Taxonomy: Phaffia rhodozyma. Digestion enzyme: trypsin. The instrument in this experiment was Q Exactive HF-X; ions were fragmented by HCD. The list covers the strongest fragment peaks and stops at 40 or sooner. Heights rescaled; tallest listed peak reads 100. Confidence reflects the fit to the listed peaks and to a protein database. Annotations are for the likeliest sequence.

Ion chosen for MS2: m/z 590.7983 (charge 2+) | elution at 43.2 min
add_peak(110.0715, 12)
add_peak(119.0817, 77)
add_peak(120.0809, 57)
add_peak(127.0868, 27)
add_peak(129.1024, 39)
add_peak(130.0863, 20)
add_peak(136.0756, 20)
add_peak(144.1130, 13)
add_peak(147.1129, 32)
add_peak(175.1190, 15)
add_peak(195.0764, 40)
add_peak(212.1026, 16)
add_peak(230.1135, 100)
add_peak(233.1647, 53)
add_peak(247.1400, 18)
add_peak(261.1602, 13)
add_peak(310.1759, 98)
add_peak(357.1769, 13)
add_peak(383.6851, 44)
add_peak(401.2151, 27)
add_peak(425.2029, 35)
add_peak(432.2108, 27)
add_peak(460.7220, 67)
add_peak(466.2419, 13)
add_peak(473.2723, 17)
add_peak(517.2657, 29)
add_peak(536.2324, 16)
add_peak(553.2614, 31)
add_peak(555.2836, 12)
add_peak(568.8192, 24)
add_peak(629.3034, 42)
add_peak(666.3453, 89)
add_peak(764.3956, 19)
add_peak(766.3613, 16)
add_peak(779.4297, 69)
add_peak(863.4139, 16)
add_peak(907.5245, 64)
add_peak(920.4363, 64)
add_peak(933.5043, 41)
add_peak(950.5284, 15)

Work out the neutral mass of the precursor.
1179.582 Da; that is (m/z − 1.00728) times 2.

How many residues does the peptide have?
The peptide has 9 residues.

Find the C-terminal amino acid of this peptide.
It is arginine (R).

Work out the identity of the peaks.
175.1190  y1
466.2419  y3
629.3034  y4
766.3613  y5
383.6851  y5^2
863.4139  y6
432.2108  y6^2
920.4363  y7
460.7220  y7^2
517.2657  y8^2
261.1602  b2
233.1647  a2
110.0715  immonium H
120.0809  immonium F
136.0756  immonium Y

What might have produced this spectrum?
FLGPHYQYR
Certainty: secure

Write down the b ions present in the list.
b2.

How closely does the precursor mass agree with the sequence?
The calculated m/z is 590.7985, so the error is -0.4 ppm.